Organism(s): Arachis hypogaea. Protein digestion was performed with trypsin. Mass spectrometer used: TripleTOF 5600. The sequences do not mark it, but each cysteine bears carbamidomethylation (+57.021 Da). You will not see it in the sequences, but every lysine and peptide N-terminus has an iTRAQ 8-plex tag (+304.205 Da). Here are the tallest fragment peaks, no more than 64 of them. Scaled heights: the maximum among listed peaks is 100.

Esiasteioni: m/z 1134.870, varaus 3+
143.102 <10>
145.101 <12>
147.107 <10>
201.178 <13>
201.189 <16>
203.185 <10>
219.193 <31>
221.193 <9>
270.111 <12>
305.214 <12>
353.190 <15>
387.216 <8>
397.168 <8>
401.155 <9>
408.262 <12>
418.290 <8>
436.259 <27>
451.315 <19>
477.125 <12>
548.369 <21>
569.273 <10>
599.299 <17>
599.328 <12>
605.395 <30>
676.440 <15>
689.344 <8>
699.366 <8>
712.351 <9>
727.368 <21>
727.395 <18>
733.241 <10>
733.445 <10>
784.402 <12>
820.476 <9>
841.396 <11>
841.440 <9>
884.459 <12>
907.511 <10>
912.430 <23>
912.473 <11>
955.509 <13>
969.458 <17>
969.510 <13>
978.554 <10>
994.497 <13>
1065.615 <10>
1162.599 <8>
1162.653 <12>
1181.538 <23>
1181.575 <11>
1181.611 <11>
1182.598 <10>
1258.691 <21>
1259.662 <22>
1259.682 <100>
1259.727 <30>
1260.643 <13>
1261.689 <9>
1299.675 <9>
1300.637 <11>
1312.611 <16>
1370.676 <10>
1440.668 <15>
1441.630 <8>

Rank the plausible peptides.
MYQGGAGPDMGAGAMDDDVPPSASSGAGPK
Est. probability: 0.99

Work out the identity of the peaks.
451.315 y1
548.369 y2
605.395 y3
676.440 y4
733.445 y5
820.476 y6
907.511 y7
978.554 y8
1162.653 y10
1259.682 y11
436.259 b1
599.328 b2
727.368 b3
784.402 b4
912.473 b6
969.458 b7
1181.538 b9
1312.611 b10
1440.668 b12
408.262 a1
699.366 a3
884.459 a6
270.111 internal GPD
305.214 whole tag

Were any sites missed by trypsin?
No missed cleavages.